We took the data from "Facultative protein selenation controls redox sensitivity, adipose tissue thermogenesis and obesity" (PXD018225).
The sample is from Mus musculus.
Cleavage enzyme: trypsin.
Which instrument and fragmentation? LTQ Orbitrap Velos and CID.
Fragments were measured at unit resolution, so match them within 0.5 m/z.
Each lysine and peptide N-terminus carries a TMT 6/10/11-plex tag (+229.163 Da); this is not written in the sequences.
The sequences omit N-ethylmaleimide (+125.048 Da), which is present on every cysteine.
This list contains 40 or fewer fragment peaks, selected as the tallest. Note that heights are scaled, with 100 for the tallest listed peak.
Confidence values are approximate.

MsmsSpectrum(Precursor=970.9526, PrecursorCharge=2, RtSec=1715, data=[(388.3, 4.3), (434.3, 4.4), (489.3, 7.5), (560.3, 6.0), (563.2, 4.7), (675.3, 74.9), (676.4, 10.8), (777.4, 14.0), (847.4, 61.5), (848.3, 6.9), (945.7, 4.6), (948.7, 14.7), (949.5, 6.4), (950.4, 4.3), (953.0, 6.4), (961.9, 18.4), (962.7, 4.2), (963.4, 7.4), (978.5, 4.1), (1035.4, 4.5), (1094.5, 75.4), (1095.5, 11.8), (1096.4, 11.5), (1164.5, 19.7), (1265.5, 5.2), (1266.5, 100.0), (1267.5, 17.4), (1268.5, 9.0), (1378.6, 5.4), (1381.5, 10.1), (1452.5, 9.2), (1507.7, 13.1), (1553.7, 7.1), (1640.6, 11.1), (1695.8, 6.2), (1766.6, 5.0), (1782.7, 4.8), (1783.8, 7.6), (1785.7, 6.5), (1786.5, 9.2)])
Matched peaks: y3 at 434.3, y4 at 563.2, y6 at 777.4, y8 at 963.4, y9 at 1094.5, y11 at 1266.5, y12 at 1381.5, y13 at 1452.5, y14 at 1553.7, y15 at 1640.6, b2 at 388.3, b3 at 489.3, b4 at 560.3, b5 at 675.3, b7 at 847.4, b8 at 978.5, b9 at 1035.4, b10 at 1164.5, b11 at 1265.5, b12 at 1378.6, b13 at 1507.7, b15 at 1766.6, p-H2O++ at 961.9, b7 13C at 848.3, y9 13C at 1095.5, y11 13C at 1267.5
Peptide call: ASTADGDMGETLEQMR, 0.99
Modifications: only the fixed ones
Error: +4.5 ppm
Share of listed intensity explained: 83%
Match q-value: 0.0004
Source protein: Lysophospholipid acyltransferase 5 (Lpcat3, Q91V01)
Taxon: Mus musculus
Precursor neutral mass: 1939.891 Da
Residues the ladder does not order: G6-D7, Q14-M15